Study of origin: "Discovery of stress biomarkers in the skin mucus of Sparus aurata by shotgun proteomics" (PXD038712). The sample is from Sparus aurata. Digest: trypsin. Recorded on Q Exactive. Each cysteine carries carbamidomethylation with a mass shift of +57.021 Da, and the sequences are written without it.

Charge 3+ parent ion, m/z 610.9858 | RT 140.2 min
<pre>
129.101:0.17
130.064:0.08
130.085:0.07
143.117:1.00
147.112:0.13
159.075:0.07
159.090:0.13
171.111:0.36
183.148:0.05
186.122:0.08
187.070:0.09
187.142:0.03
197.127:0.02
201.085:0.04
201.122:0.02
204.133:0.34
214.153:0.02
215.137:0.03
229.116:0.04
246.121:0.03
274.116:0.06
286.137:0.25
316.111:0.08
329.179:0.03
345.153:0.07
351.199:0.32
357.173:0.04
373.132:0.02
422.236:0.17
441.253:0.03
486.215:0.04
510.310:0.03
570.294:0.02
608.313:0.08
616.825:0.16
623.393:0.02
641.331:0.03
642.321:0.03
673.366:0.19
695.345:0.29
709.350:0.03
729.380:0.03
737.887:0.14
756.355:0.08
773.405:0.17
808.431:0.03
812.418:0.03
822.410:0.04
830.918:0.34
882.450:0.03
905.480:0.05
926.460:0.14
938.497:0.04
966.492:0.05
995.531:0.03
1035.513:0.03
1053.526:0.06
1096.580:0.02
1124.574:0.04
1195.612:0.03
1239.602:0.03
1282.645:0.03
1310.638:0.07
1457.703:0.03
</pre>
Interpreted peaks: {"y(1)": 147.11, "y(2)": 204.13, "y(3)": 351.20, "y(4)": 422.24, "y(5)": 608.31, "y(6)": 695.35, "y(7)": 808.43, "y(8)": 905.48, "y(11)(2+)": 616.83, "y(12)(2+)": 673.37, "y(13)(2+)": 737.89, "y(14)(2+)": 773.41, "y(15)(2+)": 830.92, "b(2)": 171.11, "b(3)": 286.14, "b(4)": 357.17, "b(5)": 486.22, "b(8)": 812.42, "b(9)": 926.46, "y(1)-18": 129.10, "y(1)-17": 130.09, "y(2)-18": 186.12, "y(13)-17(2+)": 729.38, "y(15)-17(2+)": 822.41, "a(2)": 143.12, "a(4)": 329.18, "int DA-28": 159.08, "int DA": 187.07, "int AE": 201.09, "int IS": 201.12, "int LD": 229.12, "int SW-28": 246.12, "int SW": 274.12, "int DAE": 316.11, "int SWA": 345.15, "int LGRN": 441.25, "Imm-W": 159.09}
Best match: GLDAELGRNPISWAFGK
Posterior probability: 99%
Explained intensity: 85%; Backbone bonds with an ion: 14 of 16; Neutral mass: 1829.936 Da